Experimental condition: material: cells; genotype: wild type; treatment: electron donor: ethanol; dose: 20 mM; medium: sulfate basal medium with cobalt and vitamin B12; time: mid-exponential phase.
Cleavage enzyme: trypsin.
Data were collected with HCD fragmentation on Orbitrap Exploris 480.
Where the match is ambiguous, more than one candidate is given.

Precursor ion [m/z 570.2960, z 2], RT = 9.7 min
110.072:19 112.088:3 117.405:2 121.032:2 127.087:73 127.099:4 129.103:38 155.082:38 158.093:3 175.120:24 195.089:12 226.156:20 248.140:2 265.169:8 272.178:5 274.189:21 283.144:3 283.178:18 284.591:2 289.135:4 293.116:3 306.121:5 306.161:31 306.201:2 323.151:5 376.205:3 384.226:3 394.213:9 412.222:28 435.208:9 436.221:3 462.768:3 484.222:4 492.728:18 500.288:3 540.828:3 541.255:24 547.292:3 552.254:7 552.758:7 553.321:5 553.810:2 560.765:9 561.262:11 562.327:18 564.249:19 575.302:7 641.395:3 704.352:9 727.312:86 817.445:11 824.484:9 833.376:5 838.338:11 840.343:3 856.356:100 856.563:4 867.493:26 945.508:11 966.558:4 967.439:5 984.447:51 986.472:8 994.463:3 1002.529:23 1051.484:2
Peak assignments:
110.072,immonium H
112.088,immonium R-NH3
158.093,y1-NH3
175.120,y1
195.089,b2
283.144,b5^2
306.121,b3-NH3
323.151,b3
817.445,y7
945.508,y8
1002.529,y9
Rank 1: HGQIEAISER
Confidence: 90%
PTMs: none
Precursor mass error: +3.8 ppm
Intensity explained: 13%
From protein: DNA methylase (C3Y92_05970, A0A4V0YQM4)
Neutral mass: 1138.577 Da
Apparently also in the isolation window: GPKEYEEMR/2 at m/z 569.77, with b2 155.082, b3 283.178, y2 306.161, b4 412.222, y3 435.208, y4 564.249, y5 727.312, b7 833.376, y6 856.356, y7 984.447